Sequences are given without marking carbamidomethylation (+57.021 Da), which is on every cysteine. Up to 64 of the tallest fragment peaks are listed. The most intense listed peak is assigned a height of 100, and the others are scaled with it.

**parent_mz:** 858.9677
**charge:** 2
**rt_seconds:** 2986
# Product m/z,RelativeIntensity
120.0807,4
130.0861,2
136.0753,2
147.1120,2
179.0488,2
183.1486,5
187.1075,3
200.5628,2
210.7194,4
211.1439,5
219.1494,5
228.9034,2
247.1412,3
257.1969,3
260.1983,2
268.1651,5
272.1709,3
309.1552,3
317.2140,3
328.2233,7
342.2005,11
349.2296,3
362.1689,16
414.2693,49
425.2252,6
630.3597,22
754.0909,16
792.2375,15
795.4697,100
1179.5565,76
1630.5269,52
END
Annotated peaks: 147.1120 is y1 +K; 260.1983 is y2 +I; 317.2140 is y3 +G; 414.2693 is y4 +P; 247.1412 is b2 +FV; 362.1689 is b3 +D; 130.0861 is y1-NH3; 219.1494 is a2; 120.0807 is immonium F
Candidates, best first:
* FVDVMKEQNIVPGIK | 0.90
Modifications: none
Theoretical neutral mass: 1715.9280 Da
Error: -4.2 ppm
Explained intensity: 20%
Bond coverage: 6 of 14
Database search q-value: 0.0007
Source protein: Fructose-bisphosphate aldolase 1, chloroplastic (ALDCHL, Q42690)
Protein positions: 111-125
Species: Chlamydomonas reinhardtii

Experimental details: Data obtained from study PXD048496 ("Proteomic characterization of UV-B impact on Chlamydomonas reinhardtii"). Taxon: Chlamydomonas reinhardtii. Conditions of this sample: material: cells, membrane-enriched pellet; treatment: control (UV-B blocked); time: 16 h; medium: High Salt Medium. The peptides come from proteins digested with trypsin. The mass spectrometer used for acquisition was Q Exactive HF.